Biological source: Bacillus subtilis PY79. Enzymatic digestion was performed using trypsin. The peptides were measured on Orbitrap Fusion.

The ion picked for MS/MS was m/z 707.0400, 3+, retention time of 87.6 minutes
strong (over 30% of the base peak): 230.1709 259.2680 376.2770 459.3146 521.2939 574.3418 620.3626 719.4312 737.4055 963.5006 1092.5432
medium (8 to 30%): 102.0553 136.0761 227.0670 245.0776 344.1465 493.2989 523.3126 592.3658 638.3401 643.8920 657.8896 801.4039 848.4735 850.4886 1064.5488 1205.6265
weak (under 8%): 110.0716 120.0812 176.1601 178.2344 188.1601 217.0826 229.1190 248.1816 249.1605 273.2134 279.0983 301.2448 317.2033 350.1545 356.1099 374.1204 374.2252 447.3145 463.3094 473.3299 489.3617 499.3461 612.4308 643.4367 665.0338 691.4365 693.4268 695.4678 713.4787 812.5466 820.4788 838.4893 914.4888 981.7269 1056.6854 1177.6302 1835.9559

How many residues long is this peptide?
14 amino acid residues.

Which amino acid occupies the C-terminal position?
Lysine, symbol K.

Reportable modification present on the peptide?
Yep: a TMT 6/10/11-plex tag on the N-terminus, oxidation on M13 and a TMT 6/10/11-plex tag on K14.

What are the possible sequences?
[+229.1629]-SGFVVEDELLYDM[+15.9949]K[+229.1629]
ID confidence: very high

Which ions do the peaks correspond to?
376.2770: y1+, 523.3126: y2+, 638.3401: y3+, 801.4039: y4+, 914.4888: y5+, 317.2033: b1+, 374.2252: b2+, 521.2939: b3+, 620.3626: b4+, 719.4312: b5+, 848.4735: b6+, 963.5006: b7+, 1092.5432: b8+, 1205.6265: b9+, 459.3146: y2-CH4SO+, 574.3418: y3-CH4SO+, 737.4055: y4-CH4SO+, 850.4886: y5-CH4SO+, 493.2989: a3+, 592.3658: a4+, 691.4365: a5+, 820.4788: a6+, 1064.5488: a8+, 1177.6302: a9+, 217.0826: ED-CO internal, 227.0670: ED-H2O internal, 229.1190: VE internal, 245.0776: ED internal, 279.0983: YD internal, 344.1465: VED internal, 356.1099: EDE-H2O internal, 374.1204: EDE internal, 102.0553: immonium E, 120.0812: immonium F, 136.0761: immonium Y, 230.1709: tag ion

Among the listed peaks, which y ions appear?
y1, y2, y3, y4 and y5.